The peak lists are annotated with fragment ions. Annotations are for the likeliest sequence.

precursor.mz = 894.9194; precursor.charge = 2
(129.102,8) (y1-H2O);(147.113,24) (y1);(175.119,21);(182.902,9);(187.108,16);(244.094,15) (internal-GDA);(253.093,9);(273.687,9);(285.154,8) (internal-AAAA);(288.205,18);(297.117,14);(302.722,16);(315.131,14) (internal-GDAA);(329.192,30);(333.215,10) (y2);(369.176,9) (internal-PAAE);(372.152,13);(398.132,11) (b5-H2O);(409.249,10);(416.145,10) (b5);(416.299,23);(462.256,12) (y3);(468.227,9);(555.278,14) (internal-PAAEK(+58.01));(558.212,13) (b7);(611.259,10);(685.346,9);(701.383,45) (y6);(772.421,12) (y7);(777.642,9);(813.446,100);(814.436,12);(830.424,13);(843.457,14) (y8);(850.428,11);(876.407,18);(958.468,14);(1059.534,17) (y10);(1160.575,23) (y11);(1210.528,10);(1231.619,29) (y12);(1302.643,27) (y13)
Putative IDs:
  GDGDAAAATTDAAPAAEK(+58.01)K, probability 75%

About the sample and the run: Species in the dataset: Caenorhabditis elegans and Homo sapiens. The digest was prepared with trypsin. Fragmentation by HCD; spectra measured on Q Exactive HF.